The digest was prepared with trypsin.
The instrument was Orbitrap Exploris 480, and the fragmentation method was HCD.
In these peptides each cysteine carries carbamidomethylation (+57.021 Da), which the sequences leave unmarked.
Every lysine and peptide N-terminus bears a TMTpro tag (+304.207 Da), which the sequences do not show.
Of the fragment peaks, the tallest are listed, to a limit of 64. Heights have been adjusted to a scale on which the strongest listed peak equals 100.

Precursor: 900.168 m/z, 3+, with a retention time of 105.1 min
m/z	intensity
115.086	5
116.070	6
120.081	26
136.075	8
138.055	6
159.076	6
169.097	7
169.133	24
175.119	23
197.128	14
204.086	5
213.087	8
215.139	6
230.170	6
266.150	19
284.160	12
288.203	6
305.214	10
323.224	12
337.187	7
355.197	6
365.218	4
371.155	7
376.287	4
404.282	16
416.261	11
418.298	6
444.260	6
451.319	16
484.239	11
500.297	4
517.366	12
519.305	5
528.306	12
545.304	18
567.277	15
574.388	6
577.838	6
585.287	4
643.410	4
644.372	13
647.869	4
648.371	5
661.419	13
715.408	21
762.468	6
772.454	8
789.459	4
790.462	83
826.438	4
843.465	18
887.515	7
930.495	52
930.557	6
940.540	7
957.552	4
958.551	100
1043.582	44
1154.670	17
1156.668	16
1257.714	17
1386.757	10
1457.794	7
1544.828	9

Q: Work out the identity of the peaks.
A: 175.119 -> y1 +R; 288.203 -> y2 +L; 416.261 -> y3 +Q; 545.304 -> y4 +E; 644.372 -> y5 +V; 715.408 -> y6 +A; 843.465 -> y7 +Q; 930.495 -> y8 +S; 1043.582 -> y9 +L; 1156.668 -> y10 +L; 1257.714 -> y11 +T; 1386.757 -> y12 +E; 1457.794 -> y13 +A; 1544.828 -> y14 +S; 404.282 -> b1 +V; 517.366 -> b2 +L; 574.388 -> b3 +G; 661.419 -> b4 +S; 790.462 -> b5 +E; 887.515 -> b6 +P; 958.551 -> b7 +A; 1154.670 -> b9 +PV; 826.438 -> y7-NH3; 643.410 -> b4-H2O; 772.454 -> b5-H2O; 940.540 -> b7-H2O; 376.287 -> a1; 762.468 -> a5; 930.557 -> a7; 159.076 -> internal-SA; 169.097 -> internal-PA; 169.133 -> internal-PV-CO; 197.128 -> internal-PV; 215.139 -> internal-TL; 266.150 -> internal-PAP; 284.160 -> internal-PVS; 355.197 -> internal-APVS; 365.218 -> internal-PAPV; 371.155 -> internal-GSEP; 484.239 -> internal-PVSAE; 585.287 -> internal-PVSAET; 305.214 -> tag ion

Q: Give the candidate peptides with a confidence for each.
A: VLGSEPAPVSAETLLSQAVEQLR
Posterior probability: 0.99

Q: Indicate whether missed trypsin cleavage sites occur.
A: No missed cleavages.

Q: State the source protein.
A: Pleckstrin homology domain-containing family O member 2 (PLEKHO2, Q8TD55), residues 430 to 452.

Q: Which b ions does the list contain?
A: b1, b2, b3, b4, b5, b6, b7 and b9.